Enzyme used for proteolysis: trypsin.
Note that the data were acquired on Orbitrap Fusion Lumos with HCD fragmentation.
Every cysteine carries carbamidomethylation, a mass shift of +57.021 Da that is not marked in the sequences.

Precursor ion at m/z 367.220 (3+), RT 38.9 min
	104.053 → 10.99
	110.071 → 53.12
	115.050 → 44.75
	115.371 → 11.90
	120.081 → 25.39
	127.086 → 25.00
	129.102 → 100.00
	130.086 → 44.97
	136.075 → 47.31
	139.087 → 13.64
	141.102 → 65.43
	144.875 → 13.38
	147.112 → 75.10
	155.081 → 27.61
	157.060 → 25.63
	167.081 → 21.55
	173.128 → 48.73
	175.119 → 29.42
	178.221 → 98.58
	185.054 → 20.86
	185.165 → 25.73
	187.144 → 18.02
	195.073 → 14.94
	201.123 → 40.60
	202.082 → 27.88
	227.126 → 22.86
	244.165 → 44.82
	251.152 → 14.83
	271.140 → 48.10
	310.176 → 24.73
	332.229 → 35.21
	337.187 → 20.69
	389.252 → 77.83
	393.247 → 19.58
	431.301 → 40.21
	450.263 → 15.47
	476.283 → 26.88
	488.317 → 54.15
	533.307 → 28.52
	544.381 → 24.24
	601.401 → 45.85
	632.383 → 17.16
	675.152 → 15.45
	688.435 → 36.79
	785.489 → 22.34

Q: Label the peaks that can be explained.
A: {"147.112": "y1", "389.252": "y2", "488.317": "y3", "601.401": "y4", "688.435": "y5", "785.489": "y6", "393.247": "y6(2+)", "450.263": "y7(2+)", "201.123": "b2", "129.102": "y1-H2O", "130.086": "y1-NH3", "173.128": "a2"}

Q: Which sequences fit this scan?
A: LSNPSLVK(gg)K (99%)

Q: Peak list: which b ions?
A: b2.

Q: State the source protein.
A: Bromodomain adjacent to zinc finger domain protein 1A (BAZ1A, Q9NRL2), residues 591 to 599.